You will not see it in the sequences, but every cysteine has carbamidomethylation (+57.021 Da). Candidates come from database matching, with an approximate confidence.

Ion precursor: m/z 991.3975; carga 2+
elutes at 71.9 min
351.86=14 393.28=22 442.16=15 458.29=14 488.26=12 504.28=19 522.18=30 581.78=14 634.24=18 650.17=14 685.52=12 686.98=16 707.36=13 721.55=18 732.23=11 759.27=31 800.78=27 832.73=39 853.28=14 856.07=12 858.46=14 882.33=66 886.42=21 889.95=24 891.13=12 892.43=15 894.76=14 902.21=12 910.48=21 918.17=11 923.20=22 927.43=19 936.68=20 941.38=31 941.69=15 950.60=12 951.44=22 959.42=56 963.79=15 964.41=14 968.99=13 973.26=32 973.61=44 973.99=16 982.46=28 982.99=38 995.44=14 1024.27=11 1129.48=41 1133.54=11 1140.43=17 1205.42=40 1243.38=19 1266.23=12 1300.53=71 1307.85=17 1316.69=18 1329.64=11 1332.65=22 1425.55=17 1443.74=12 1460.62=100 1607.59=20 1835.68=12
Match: MSVGFCGNSTCMQEVM[Oxidation]K
Reliability: 75%
Alternative assignments: MSVGFCGNSTCM[Oxidation]QEVMK, probability 25%
Protein: Tubulin beta chain (AB1Y20_011413, A0AB34ILT0) | Protein positions: 363-379
Assignments, assuming the first: y12 at 1460.62, y11 at 1300.53, y15 2+ at 882.33, y9 at 1129.48, y14 2+ at 832.73, y7 at 941.38, y4 or b5 at 522.18, precursor-H2O 2+ at 982.46, b12 at 1332.65, y3 at 393.28, b9-NH3 or y7-H2O at 923.20, y13 at 1607.59, b5-H2O or y4-H2O at 504.28, y10 at 1243.38, b8 at 853.28, y5 at 650.17, b16 at 1835.68, b10-NH3 or y8-H2O at 1024.27

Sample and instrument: Organism: Prymnesium parvum. Conditions of this sample: strain: 12B1; material: lyophilized cell pellet; extract: tryptic peptides (urea/SDS lysate). The enzyme used for digestion was trypsin. Fragmentation was carried out by CID, with Orbitrap Fusion as the instrument. Fragment masses are of low resolution, good to about 0.5 m/z.